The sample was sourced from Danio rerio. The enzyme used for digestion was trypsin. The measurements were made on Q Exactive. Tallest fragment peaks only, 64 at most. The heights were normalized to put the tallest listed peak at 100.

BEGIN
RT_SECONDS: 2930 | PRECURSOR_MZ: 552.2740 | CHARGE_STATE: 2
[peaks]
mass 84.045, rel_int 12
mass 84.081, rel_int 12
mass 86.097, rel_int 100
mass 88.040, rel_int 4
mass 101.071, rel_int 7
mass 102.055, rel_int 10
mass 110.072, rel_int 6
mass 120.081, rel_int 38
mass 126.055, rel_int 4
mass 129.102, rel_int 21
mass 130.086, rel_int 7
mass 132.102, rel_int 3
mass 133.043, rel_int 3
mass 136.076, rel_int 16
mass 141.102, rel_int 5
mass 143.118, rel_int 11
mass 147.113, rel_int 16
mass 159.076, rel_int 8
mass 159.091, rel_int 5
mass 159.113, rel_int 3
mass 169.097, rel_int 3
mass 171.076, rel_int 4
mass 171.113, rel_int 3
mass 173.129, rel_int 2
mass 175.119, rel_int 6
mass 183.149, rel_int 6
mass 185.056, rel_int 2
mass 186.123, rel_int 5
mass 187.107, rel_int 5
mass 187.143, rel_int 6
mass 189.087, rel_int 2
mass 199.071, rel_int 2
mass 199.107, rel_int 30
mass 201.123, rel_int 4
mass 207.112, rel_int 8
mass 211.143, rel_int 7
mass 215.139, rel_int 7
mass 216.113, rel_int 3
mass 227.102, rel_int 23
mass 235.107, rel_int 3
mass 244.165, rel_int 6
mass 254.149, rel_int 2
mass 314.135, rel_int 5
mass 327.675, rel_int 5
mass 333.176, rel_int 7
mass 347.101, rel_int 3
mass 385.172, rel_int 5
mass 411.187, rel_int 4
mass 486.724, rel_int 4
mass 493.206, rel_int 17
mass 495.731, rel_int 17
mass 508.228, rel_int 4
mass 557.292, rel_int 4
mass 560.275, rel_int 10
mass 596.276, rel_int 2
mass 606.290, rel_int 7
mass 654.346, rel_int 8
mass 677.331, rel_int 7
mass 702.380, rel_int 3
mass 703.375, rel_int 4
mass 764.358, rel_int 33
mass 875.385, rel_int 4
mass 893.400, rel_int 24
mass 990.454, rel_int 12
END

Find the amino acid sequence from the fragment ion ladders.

For precursor m/z 552.2740 and charge 2+: neutral mass 1102.533 Da.

The y series goes from the C-terminus, and its starting value is water plus a proton (19.018):
y1 147.113: +128.095 = K
y? 333.176: +186.063 = a gap that may be W, or A + D, or E + G (this step gives no order)
y? 493.206: +160.030 = C(+57.02)
y? 606.290: +113.084 = L/I
y? 677.331: +71.041 = A
y? 764.358: +87.027 = S
y? 893.400: +129.042 = E
y? 990.454: +97.054 = P
Step from the final y ion to the whole peptide (MH+): 113.09 = L/I

Result: LPESALC[+57.0215][186.063]K, incomplete where a mass is shown. L is written for L/I.

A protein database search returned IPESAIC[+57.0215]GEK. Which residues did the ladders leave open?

GE accounts for the 186.063 gap (calc. 186.064).
Peptide mass: 1102.533 Da (calculated).

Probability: 99%
Matched peaks: {"147.113": "y1", "333.176": "y3", "493.206": "y4", "606.290": "y5", "677.331": "y6", "764.358": "y7", "893.400": "y8", "990.454": "y9", "495.731": "y9++", "211.143": "b2", "129.102": "y1-H2O", "130.086": "y1-NH3", "875.385": "y8-H2O", "486.724": "y9-H2O++", "183.149": "a2", "159.076": "internal SA", "199.107": "internal PE-CO", "227.102": "internal PE", "314.135": "internal PES", "347.101": "internal C[+57.0215]GE", "385.172": "internal PESA", "84.045": "imm(E-H2O)", "84.081": "imm(K-NH3)", "86.097": "imm(L/I)", "102.055": "imm(E)", "133.043": "imm(C(cam))"}